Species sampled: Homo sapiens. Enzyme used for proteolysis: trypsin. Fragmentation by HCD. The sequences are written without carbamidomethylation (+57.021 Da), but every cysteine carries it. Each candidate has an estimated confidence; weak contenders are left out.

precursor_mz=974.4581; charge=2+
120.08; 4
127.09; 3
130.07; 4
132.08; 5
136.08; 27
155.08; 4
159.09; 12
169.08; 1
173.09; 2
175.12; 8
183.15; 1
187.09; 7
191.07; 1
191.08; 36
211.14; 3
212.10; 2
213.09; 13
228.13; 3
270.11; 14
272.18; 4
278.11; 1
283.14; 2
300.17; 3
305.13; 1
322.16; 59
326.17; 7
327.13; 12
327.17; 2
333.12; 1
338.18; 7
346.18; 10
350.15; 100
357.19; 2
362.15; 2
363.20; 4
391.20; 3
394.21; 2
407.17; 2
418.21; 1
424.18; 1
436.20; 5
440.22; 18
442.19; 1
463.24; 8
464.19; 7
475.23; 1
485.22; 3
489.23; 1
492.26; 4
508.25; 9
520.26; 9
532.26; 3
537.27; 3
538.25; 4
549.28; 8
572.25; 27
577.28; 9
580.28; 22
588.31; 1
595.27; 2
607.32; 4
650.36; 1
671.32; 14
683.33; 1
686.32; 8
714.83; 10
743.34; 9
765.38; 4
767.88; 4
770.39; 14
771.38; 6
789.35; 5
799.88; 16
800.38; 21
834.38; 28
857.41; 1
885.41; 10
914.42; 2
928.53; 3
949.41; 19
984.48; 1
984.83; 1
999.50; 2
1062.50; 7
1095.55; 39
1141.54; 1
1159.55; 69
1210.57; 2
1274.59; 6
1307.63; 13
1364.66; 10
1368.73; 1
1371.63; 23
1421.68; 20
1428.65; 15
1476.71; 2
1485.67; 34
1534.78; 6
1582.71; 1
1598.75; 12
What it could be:
1) YWLGGPDPLDYVSM[Oxidation]YR [0.99]
Formula: C91H126N20O26S
Theoretical neutral mass: 1946.8873 Da
Explained intensity: 82%
Bond coverage: 14 of 15
Protein's organism: Homo sapiens
Residues whose order the peaks leave open: Y1-W2
Ions assigned:
y1 +R 175.12
y2 +Y 338.18
y3 +M[Oxidation] 485.22
y4 +S 572.25
y5 +V 671.32
y6 +Y 834.38
y7 +D 949.41
y8 +L 1062.50
y9 +P 1159.55
y9++ 580.28
y10 +D 1274.59
y11 +P 1371.63
y11++ 686.32
y12 +G 1428.65
y12++ 714.83
y13 +G 1485.67
y13++ 743.34
y14 +L 1598.75
y14++ 799.88
b2 +YW 350.15
b3 +L 463.24
b4 +G 520.26
b5 +G 577.28
b7 +PD 789.35
b9 +PL 999.50
y4-CH4SO 508.25
y5-CH4SO 607.32
y6-CH4SO 770.39
y7-CH4SO 885.41
y9-CH4SO 1095.55
y9-H2O 1141.54
y10-CH4SO 1210.57
y11-CH4SO 1307.63
y12-CH4SO 1364.66
y13-CH4SO 1421.68
y14-CH4SO++ 767.88
a2 322.16
a5 549.28
internal GP-CO 127.09
internal GP 155.08
internal PL-CO 183.15
internal PL 211.14
internal GGP 212.10
internal PD 213.09
internal LGG 228.13
internal GPD 270.11
internal WL-CO 272.18
internal WL 300.17
internal DPL 326.17
internal GGPD 327.13
internal WLG 357.19
internal PLDY 489.23
internal PDPLD 538.25
imm. Y 136.08
imm. W 159.09
y14++ isotope 800.38